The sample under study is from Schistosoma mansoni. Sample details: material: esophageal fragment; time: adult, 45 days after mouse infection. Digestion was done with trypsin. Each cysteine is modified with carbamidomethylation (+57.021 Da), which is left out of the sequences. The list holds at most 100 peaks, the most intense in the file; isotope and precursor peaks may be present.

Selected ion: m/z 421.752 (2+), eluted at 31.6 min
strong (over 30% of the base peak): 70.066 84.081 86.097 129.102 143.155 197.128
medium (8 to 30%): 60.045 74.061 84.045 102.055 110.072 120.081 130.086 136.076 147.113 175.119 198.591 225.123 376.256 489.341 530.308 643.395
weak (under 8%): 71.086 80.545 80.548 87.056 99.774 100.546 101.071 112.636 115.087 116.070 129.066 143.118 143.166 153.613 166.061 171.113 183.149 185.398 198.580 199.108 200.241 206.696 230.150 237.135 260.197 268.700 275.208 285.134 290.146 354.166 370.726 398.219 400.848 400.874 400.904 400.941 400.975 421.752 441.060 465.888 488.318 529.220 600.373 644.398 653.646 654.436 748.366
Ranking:
1. [Gln->pyro-Glu]-QIELTKK (almost certain, 99%)
Molecular formula: C38H67N9O12
Share of listed intensity explained: 51%
Backbone bonds with an ion: 5 of 6
Residues the ladder does not order: Q1-I2
Fragment annotation: 147.113: y1, 275.208: y2, 376.256: y3, 489.341: y4, 225.123: b2, 354.166: b3, 129.102: y1-H2O, 130.086: y1-NH3, 600.373: y5-H2O, 84.045: a1, 197.128: a2, 421.752: p++, 74.061: imm T, 84.081: imm K-NH3, 86.097: imm L/I, 101.071: imm Q, 102.055: imm E